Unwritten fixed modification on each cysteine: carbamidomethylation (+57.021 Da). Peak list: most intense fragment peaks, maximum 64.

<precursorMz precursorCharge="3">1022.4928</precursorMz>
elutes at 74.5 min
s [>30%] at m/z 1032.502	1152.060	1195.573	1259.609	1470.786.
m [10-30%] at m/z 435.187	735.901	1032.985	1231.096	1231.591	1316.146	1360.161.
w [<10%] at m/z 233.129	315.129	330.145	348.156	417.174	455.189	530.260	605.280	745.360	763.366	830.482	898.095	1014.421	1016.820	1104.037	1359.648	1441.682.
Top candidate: SPYSLGASPAAPAFGGSPASSMEDASEVIRR (confidence 0.90)
PTMs: none
Chemical formula: C131H205N37O46S
Calculated mass: 3064.4560 Da
Backbone bonds with an ion: 8 of 30
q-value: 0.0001
Precursor neutral mass: 3064.457 Da
Order not shown by the fragments: S1-Y3, P9-A11, P12-D24, A25-R31
Labelled peaks: 830.48: y7; 1032.50: y20^2; 1152.06: y23^2; 1195.57: y24^2; 1231.10: y25^2; 1259.61: y26^2; 1316.15: y27^2; 1359.65: y28^2; 348.16: b3; 435.19: b4; 763.37: b8; 330.15: b3-18; 417.17: b4-18; 530.26: b5-18; 745.36: b8-18; 1016.82: parent-17^3; 1231.59: y25^2+i; 1360.16: y28^2+i

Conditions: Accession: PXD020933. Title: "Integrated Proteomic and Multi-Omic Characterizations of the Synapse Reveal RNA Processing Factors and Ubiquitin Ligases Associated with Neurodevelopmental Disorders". Species listed for the study: Homo sapiens and Mus musculus. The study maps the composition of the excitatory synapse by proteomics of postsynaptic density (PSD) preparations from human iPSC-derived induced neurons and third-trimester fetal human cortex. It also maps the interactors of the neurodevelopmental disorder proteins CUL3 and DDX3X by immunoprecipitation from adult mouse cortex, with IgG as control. Recorded for this sample: material: fetal cortex; time: third trimester; extract: postsynaptic density fraction. Enzyme: trypsin. Tandem mass spectra were obtained on Q Exactive by means of HCD fragmentation.